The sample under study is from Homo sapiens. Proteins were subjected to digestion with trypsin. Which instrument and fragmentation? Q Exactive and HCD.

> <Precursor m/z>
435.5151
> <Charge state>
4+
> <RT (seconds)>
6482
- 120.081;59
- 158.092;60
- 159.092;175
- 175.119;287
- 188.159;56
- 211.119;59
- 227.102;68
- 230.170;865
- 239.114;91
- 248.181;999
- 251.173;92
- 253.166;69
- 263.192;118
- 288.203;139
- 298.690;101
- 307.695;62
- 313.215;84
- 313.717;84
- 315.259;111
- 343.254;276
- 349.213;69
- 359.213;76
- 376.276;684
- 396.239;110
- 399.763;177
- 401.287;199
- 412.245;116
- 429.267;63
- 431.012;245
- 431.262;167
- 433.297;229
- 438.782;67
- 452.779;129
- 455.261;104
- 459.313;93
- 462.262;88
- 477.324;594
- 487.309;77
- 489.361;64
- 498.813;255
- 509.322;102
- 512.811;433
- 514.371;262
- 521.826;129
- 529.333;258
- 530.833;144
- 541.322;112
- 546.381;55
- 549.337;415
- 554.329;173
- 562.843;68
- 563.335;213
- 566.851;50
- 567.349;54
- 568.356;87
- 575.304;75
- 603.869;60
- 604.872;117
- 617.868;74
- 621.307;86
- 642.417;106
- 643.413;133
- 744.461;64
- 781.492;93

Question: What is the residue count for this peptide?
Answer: A total of 10 residues.

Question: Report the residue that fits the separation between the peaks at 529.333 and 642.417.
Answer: It works out to 113.084, which fits leucine or isoleucine (L/I) (residue mass 113.084).

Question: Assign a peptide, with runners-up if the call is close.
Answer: [TMT6plex]-LWLRPETHTK[TMT6plex] (confidence 0.99)

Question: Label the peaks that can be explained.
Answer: {"159.092": "imm(W)", "230.170": "intact tag", "298.690": "y(3)-H2O^2", "307.695": "y(3)^2", "315.259": "a(1)", "343.254": "b(1)", "349.213": "y(4)-H2O^2", "376.276": "y(1)", "399.763": "b(4)^2", "431.012": "precursor-H2O^4", "431.262": "precursor-NH3^4", "455.261": "b(9)^3", "459.313": "y(2)-H2O", "462.262": "y(6)-H2O^2", "477.324": "y(2)", "512.811": "b(6)^2", "529.333": "b(2)", "554.329": "b(7)-H2O^2", "563.335": "b(7)^2", "642.417": "b(3)", "781.492": "b(4)-NH3"}

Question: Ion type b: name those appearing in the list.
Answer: b1, b2, b3, b4, b6, b7 and b9.

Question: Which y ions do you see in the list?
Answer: y1, y2 and y3.

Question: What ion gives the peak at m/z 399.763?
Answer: m/z 399.763 represents b(4)^2, namely the first 4 residues (LWLR), charge 2+.